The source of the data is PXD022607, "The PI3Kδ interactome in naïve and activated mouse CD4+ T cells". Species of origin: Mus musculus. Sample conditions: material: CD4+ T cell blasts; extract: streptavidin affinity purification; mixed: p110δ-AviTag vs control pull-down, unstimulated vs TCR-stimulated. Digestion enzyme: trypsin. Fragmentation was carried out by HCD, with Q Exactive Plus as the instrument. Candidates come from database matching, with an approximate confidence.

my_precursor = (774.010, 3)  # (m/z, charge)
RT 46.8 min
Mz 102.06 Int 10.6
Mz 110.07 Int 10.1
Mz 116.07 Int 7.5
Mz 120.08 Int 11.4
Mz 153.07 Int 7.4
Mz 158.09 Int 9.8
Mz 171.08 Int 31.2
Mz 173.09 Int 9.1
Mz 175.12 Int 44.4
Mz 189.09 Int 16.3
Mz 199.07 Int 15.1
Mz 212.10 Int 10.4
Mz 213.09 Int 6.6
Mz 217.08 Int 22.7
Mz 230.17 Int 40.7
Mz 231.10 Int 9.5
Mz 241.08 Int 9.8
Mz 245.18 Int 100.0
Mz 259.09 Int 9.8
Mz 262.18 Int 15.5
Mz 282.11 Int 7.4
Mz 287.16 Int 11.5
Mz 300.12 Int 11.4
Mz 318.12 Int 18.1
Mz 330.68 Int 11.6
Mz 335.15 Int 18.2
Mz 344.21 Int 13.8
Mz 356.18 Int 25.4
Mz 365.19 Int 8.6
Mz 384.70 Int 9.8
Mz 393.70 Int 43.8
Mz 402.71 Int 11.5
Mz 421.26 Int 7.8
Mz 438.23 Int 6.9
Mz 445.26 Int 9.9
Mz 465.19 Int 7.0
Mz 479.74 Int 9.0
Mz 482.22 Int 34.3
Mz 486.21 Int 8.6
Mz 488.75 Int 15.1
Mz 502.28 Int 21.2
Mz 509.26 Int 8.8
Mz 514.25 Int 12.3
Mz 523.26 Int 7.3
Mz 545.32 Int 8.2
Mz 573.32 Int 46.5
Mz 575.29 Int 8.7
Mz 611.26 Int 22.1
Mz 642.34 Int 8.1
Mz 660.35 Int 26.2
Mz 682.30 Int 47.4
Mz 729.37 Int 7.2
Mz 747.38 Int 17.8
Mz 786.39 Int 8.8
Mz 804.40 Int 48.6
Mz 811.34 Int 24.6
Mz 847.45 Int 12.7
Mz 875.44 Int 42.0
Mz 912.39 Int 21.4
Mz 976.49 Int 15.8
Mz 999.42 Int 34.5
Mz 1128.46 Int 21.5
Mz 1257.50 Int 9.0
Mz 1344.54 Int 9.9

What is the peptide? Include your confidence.
[+229.1629]-NTGASSGATSEESTEAEFC[+57.0215]R - confident, 99%

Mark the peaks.
102.06 -> Imm-E; 120.08 -> Imm-F; 158.09 -> y(1)-NH3; 171.08 -> int(TS-H2O); 173.09 -> int(AT); 175.12 -> y(1); 189.09 -> int(TS); 199.07 -> int(SE-H2O); 213.09 -> int(TE-H2O); 217.08 -> int(SE); 230.17 -> cleaved tag; 231.10 -> int(TE); 241.08 -> int(EE-H2O); 259.09 -> int(EE); 318.12 -> y(2)-NH3; 335.15 -> y(2); 344.21 -> b(1); 445.26 -> b(2); 465.19 -> y(3)-NH3; 482.22 -> y(3); 502.28 -> b(3); 545.32 -> a(4); 573.32 -> b(4); 611.26 -> y(4); 642.34 -> b(5)-H2O; 660.35 -> b(5); 682.30 -> y(5); 729.37 -> b(6)-H2O; 747.38 -> b(6); 786.39 -> b(7)-H2O; 804.40 -> b(7); 811.34 -> y(6); 847.45 -> a(8); 875.44 -> b(8); 912.39 -> y(7); 976.49 -> b(9); 999.42 -> y(8); 1128.46 -> y(9); 1257.50 -> y(10); 1344.54 -> y(11)

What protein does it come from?
Stromal interaction molecule 1 (Stim1, P70302), residues 31 to 50.

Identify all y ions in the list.
y1, y2, y3, y4, y5, y6, y7, y8, y9, y10 and y11.

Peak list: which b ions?
b1, b2, b3, b4, b5, b6, b7, b8 and b9.

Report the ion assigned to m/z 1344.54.
m/z 1344.54: y(11), the last 11 residues (SEESTEAEFCR), charge 1+.